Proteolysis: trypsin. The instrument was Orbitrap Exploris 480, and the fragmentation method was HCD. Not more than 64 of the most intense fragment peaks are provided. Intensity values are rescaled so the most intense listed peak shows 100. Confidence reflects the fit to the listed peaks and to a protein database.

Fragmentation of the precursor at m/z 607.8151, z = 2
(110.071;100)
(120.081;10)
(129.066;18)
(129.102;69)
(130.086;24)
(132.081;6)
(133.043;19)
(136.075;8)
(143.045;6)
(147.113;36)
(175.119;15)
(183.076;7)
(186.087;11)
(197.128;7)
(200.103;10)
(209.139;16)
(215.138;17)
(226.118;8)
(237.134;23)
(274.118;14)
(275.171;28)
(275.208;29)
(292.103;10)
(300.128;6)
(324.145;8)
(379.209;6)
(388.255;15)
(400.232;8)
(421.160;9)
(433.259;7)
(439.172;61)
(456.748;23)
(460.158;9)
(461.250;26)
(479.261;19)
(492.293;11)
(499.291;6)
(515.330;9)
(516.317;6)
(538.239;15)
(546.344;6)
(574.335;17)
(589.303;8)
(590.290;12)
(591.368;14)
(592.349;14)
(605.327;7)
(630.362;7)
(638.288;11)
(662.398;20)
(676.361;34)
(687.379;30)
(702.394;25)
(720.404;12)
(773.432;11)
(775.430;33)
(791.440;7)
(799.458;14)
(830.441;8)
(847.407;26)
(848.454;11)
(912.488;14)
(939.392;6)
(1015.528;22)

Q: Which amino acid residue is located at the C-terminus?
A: R (arginine).

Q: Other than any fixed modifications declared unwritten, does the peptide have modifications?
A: Negative.

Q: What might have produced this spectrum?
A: AQSEHFINLR
Confidence in the match: very strong, 99%

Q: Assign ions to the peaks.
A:
- y1, 175.119
- y4, 515.330
- y5, 662.398
- y6, 799.458
- y6^2+, 400.232
- y8, 1015.528
- b2, 200.103
- b2-NH3, 183.076
- immonium H, 110.071
- immonium F, 120.081
Probable co-eluting peptide: EIVHIQAGQC(cam)GNQIGAK, charge 3, m/z 608.31; its peaks: y1 147.113, y3 275.171, y4 388.255, b4 479.261, y5 516.317, b5 592.349, y7 687.379, b6 720.404, b7 791.440, y8 847.407